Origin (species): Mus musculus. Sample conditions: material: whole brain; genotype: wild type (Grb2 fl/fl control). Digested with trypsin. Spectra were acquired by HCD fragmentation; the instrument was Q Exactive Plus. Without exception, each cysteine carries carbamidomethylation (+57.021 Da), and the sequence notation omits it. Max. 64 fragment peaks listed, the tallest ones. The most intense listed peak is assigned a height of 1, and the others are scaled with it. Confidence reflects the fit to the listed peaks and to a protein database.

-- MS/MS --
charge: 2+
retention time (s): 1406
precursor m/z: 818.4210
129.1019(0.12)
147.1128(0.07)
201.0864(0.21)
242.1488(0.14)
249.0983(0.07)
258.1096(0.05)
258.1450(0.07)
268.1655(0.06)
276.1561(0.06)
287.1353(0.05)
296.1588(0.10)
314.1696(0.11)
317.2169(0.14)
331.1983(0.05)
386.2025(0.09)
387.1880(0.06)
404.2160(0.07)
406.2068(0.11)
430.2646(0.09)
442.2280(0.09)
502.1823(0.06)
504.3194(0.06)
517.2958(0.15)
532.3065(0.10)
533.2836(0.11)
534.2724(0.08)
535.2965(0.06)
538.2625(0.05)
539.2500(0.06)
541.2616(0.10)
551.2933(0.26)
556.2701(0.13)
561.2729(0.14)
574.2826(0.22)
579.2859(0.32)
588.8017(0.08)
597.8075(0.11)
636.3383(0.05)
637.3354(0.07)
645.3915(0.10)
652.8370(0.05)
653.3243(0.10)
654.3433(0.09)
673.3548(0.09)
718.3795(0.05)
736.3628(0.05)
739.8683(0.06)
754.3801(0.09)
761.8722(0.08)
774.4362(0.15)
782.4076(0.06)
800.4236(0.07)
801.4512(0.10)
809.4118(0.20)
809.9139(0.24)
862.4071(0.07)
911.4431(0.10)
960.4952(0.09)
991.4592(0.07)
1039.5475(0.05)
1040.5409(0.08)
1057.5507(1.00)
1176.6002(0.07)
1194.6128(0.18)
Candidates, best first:
1) EAIQHPADEKLQEK | 0.99
Mods: none; Theoretical neutral mass: 1634.8264 Da; Precursor error: +0.6 ppm; Explained intensity: 69%; Bond coverage: 11 of 13; From protein: CYFIP-related Rac1 interactor B (Cyrib, Q921M7); Organism: Mus musculus; Precursor neutral mass: 1634.827 Da
What each peak is: 1057.5507 y9; 579.2859 b5; 551.2933 a5; 809.9139 parent-NH3^2; 201.0864 b2; 809.4118 parent-H2O^2; 1194.6128 y10; 774.4362 y6; 517.2958 y4; 561.2729 b5-H2O; 242.1488 int(IQ); 129.1019 y1-H2O; 597.8075 y10^2; 314.1696 b3; 653.3243 y11-NH3^2; 541.2616 int(PADEK); 645.3915 y5; 296.1588 b3-H2O; 442.2280 b4; 654.3433 int(PADEKL); 960.4952 y8; 386.2025 y3-H2O; 588.8017 y10-H2O^2; 1040.5409 y9-NH3; 1176.6002 y10-H2O; 147.1128 y1; 258.1450 y2-H2O; 862.4071 b8; 404.2160 y3; 991.4592 b9; 387.1880 y3-NH3; 276.1561 y2; 258.1096 int(QE); 1039.5475 y9-H2O; 718.3795 y12^2; 736.3628 b13-H2O^2; 652.8370 y11-H2O^2